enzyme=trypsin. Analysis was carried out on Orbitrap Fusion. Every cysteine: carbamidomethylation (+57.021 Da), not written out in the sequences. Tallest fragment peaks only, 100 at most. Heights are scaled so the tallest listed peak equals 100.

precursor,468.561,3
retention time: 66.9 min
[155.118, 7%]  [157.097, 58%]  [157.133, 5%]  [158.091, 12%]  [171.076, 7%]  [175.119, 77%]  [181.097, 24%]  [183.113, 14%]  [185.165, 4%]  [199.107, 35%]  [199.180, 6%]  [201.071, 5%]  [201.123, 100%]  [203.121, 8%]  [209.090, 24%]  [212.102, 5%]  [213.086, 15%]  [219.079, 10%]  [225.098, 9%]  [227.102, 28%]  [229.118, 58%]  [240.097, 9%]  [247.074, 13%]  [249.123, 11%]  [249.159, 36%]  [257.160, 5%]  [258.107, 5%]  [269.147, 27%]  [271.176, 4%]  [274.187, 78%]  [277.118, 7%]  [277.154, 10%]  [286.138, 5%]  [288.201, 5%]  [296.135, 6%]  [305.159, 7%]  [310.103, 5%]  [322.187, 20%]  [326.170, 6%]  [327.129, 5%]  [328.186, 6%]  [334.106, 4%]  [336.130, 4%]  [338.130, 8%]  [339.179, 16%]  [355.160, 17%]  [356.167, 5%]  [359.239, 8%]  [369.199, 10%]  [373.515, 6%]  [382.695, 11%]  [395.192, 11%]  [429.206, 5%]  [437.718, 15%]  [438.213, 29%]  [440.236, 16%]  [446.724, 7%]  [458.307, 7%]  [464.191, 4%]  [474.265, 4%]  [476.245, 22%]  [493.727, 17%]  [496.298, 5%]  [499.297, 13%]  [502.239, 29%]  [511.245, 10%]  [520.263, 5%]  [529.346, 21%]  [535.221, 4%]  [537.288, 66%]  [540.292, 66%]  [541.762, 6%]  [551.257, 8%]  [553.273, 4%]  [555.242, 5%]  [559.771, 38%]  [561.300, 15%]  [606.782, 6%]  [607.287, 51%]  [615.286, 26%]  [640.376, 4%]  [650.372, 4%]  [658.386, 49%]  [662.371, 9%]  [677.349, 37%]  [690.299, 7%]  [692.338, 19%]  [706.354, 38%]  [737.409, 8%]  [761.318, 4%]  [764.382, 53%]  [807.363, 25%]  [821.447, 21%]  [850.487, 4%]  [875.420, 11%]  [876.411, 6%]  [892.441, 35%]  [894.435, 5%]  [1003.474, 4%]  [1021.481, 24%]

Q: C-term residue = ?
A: R, arginine.

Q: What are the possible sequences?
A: GVEPEQSHAFFR, firm

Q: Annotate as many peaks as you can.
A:
b(2)	157.10
y(1)-NH3	158.09
y(1)	175.12
b(3)	286.14
SHA internal	296.14
y(2)-NH3	305.16
y(2)	322.19
VEP internal	326.17
y(5)++	339.18
PEQ internal	355.16
y(9)+++	373.52
y(6)++	382.70
y(7)-H2O++	437.72
y(7)-NH3++	438.21
y(7)++	446.72
y(8)-H2O++	502.24
y(8)++	511.25
y(4)	540.29
y(9)-NH3++	551.26
y(9)++	559.77
b(11)++	615.29
y(5)	677.35
y(6)	764.38
y(7)-NH3	875.42
y(7)	892.44
y(8)-H2O	1003.47
y(8)	1021.48